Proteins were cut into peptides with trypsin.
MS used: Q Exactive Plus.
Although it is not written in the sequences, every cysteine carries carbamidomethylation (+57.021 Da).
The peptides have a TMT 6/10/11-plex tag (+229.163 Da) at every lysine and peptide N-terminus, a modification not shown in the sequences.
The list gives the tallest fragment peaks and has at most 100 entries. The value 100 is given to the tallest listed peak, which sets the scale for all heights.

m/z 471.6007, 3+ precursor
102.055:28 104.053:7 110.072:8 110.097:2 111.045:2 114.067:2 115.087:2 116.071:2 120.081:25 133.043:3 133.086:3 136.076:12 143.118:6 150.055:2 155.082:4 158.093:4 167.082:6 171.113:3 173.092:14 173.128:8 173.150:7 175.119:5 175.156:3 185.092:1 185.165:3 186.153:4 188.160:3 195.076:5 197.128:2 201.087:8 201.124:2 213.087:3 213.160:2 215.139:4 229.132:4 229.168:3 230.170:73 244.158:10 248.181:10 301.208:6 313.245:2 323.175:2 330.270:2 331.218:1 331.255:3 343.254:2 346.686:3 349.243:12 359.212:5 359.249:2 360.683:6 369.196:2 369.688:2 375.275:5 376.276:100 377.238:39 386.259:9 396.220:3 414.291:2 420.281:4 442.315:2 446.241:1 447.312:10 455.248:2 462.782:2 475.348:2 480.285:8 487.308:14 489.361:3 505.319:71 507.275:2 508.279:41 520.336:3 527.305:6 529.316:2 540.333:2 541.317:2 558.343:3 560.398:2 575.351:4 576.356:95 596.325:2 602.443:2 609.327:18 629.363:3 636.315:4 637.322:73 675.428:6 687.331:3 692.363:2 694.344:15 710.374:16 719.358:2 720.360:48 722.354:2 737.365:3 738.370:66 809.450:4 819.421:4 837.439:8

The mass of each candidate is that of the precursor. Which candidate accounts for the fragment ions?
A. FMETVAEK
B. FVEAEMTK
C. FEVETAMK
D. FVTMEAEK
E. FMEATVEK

A fits best. Matched b and y ions per candidate: 9 for A, 2 for B, 2 for C, 5 for D and 5 for E.

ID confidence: 99%
Annotation:
376.276  y1
576.356  y3
637.322  b3
230.170  intact tag
505.319  y2
738.370  b4
720.360  b4-H2O
508.279  b2
377.238  b1
102.055  E immonium
120.081  F immonium
609.327  a3
710.374  a4
173.092  internal-AE-CO
487.308  y2-H2O
349.243  a1
244.158  y2-H2O²⁺
480.285  a2
201.087  internal-AE
837.439  b5
173.128  internal-TV-CO
104.053  M immonium
143.118  internal-VA-CO
675.428  y4
819.421  b5-H2O
171.113  internal-VA
558.343  y3-H2O
201.124  internal-TV
359.249  y1-NH3